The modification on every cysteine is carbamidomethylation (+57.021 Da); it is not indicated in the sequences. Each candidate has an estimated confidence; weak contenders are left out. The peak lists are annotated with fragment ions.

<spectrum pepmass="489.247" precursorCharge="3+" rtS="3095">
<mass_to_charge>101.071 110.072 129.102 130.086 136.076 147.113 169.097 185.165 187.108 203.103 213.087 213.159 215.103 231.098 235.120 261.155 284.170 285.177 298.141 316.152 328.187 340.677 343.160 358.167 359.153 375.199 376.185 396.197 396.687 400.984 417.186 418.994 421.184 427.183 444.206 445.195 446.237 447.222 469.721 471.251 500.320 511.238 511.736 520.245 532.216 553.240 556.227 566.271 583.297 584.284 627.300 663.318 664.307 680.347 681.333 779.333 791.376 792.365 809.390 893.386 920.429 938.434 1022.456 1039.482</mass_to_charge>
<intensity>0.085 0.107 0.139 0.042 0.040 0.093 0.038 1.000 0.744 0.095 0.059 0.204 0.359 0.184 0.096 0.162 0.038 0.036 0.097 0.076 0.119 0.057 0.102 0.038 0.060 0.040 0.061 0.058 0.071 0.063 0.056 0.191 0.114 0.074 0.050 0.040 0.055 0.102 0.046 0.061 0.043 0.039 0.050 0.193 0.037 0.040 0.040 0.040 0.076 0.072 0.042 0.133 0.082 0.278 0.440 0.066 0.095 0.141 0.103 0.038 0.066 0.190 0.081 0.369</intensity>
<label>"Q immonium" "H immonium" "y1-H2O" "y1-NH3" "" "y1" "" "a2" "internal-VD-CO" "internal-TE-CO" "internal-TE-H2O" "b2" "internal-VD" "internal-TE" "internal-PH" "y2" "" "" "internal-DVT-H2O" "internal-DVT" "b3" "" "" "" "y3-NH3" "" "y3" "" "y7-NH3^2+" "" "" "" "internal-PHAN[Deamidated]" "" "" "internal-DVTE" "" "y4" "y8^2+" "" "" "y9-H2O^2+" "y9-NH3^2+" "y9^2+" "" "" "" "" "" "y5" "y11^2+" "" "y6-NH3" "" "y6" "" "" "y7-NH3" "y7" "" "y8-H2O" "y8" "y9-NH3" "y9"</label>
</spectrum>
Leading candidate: LVDVTEQPHAN[Deamidated]NK
Probability: 0.85
Next best: LVDVTEQ[Deamidated]PHANNK 0.05
Modifications: deamidation on N11
Elemental formula: C62H100N18O23
Calculated monoisotopic mass: 1464.7209 Da
Residues the ladder does not order: L1-V2

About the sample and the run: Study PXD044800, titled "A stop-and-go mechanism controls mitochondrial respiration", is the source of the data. In terms of species, the sample is from Saccharomyces cerevisiae. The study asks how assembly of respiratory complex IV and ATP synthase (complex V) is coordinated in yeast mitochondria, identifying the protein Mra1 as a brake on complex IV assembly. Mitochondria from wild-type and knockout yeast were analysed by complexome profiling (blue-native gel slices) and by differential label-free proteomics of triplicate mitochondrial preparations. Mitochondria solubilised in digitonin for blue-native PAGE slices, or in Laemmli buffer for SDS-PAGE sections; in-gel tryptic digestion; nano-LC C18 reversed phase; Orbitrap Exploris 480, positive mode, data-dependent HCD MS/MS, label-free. Sample conditions: material: mitochondria. The sample was digested using trypsin. Mass spectrometer used: Orbitrap Exploris 480.